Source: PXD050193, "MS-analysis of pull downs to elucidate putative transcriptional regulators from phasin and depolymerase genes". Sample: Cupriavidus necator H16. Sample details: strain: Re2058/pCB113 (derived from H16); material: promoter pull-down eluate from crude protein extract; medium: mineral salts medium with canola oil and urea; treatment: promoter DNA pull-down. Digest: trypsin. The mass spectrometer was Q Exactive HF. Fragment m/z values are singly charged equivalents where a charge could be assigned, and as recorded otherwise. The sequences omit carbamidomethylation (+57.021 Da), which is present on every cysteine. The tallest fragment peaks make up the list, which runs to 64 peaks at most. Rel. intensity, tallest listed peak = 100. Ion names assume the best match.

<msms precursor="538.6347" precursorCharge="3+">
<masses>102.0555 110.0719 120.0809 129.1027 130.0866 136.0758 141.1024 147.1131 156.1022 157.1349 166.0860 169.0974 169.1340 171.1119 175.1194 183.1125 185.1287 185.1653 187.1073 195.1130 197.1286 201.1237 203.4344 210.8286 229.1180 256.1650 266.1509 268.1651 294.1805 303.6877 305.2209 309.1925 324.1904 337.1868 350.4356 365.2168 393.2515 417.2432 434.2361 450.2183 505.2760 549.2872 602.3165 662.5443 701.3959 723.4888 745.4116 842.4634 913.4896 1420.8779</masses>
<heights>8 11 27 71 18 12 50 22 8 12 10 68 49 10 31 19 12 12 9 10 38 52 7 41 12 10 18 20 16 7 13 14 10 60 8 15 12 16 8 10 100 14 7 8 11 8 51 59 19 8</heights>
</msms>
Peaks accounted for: y1 (147.11), y4 (450.22), y5 (549.29), y7 (745.41), y8 (842.46), y9 (913.49), b2 (169.10), b3 (266.15), b4 (337.19), b5 (434.24), b6 (505.28), b8 (701.40), y1-H2O (129.10), y1-NH3 (130.09), a2 (141.10), a4 (309.19), int. PV-CO (169.13), int. VA (171.11), int. VS (187.11), int. PP (195.11), int. PV (197.13), int. APV (268.17), int. PPV (294.18), int. PAPV (365.22), int. PPVV (393.25), imm(E) (102.06)
Rank 1: PAPAPAPVAPPVVSSEK
Est. probability: 99%
PTMs: none; Molecular formula: C74H120N18O22; Calculated monoisotopic mass: 1612.8825 Da; Matched intensity: 69%; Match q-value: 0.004; Organism: Cupriavidus necator; Precursor neutral mass: 1612.882 Da; Termini: one end was not made by the enzyme; Order taken from the database: P1-A2, P7-V8, P11-V12, S14-E16